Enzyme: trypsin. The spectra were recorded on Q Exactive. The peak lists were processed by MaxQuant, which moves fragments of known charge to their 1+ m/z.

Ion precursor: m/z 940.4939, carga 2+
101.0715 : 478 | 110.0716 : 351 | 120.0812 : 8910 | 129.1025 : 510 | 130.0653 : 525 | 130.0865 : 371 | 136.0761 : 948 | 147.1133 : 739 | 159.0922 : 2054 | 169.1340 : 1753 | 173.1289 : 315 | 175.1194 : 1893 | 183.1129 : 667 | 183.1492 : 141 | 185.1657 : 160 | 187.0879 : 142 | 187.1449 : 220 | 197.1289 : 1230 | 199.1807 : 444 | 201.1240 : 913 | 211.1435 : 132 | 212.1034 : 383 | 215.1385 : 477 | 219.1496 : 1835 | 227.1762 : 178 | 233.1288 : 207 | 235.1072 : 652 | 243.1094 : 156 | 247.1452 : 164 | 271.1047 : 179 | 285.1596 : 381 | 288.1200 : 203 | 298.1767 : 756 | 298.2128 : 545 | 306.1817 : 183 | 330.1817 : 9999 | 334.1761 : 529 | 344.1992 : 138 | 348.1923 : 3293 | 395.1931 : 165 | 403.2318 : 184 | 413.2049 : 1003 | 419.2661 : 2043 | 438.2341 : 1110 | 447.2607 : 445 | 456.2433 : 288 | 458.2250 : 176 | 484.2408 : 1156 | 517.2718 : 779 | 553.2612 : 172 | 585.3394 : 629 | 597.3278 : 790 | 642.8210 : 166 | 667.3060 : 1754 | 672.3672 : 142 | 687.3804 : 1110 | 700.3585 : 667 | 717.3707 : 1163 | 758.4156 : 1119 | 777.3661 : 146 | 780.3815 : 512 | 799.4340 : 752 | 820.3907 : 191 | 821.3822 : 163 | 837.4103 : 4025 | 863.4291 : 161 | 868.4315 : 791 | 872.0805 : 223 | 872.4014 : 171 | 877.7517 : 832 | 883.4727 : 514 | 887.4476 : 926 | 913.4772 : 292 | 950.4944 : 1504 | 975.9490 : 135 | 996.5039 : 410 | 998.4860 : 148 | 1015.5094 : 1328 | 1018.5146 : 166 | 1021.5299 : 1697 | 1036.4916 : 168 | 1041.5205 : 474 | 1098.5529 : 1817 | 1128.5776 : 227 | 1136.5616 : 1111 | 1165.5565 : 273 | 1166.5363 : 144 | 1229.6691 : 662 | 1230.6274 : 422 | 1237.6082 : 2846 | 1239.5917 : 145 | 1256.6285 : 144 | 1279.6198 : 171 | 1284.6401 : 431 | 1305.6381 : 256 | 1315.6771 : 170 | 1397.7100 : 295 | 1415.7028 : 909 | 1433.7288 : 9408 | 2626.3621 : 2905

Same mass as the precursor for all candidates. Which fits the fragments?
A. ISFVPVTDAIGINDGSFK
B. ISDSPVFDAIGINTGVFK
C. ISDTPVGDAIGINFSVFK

A
Matching the b and y ions to the spectrum gives 15 for A, 2 for B and 2 for C.

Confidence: 0.99
Annotated peaks: 120.0812 (immonium F) | 129.1025 (y(1)-H2O) | 130.0865 (y(1)-NH3) | 147.1133 (y(1)) | 169.1340 (internal VP-CO) | 173.1289 (a(2)) | 183.1129 (b(2)-H2O) | 197.1289 (internal VP) | 201.1240 (b(2)) | 219.1496 (internal FV-CO) | 235.1072 (internal SF) | 247.1452 (internal FV) | 288.1200 (internal TDA) | 298.1767 (internal PVT) | 330.1817 (b(3)-H2O) | 334.1761 (internal SFV) | 344.1992 (internal FVP) | 348.1923 (b(3)) | 413.2049 (internal PVTD) | 419.2661 (a(4)) | 438.2341 (y(4)) | 447.2607 (b(4)) | 484.2408 (internal PVTDA) | 553.2612 (y(5)) | 597.3278 (internal PVTDAI) | 667.3060 (y(6)) | 717.3707 (y(14)^2) | 780.3815 (y(7)) | 820.3907 (y(8)-NH3) | 837.4103 (y(8)) | 950.4944 (y(9)) | 1021.5299 (y(10)) | 1136.5616 (y(11)) | 1237.6082 (y(12)) | 1415.7028 (y(14)-H2O) | 1433.7288 (y(14))